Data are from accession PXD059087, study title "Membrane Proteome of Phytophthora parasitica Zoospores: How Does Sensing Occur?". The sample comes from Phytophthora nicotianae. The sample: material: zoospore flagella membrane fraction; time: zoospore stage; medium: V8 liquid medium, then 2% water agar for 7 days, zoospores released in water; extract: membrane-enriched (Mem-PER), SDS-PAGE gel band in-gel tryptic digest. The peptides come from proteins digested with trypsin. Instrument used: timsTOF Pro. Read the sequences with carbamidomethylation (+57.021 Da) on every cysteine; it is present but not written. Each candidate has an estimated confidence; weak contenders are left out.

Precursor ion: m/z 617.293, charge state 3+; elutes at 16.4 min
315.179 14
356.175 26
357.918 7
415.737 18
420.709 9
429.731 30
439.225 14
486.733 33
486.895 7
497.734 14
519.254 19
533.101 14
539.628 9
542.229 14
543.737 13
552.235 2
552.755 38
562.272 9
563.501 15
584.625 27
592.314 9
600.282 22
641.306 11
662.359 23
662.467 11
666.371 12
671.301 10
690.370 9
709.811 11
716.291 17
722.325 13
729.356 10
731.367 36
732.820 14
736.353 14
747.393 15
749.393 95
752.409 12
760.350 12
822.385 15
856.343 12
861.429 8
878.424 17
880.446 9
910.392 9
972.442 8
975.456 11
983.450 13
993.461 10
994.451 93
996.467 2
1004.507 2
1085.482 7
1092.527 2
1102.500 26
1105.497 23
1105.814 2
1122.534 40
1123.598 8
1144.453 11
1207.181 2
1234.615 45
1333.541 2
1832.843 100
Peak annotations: y6 (749.39), y9-NH3++ (552.76), y6-H2O (731.37), b9++ (486.73), b7-H2O++ (356.18), y5 (662.36), y7 (878.42), y13-H2O++ (722.33), b6-NH3 (641.31), b13++ (709.81), y8-H2O (975.46), b7 (729.36), y8 (993.46), b8-NH3++ (420.71), b9 (972.44)
Top hit: M[Oxidation]LKPDGAQDESTEVWK [0.90]
Matched intensity: 30%
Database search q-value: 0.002
Measured neutral mass: 1848.857 Da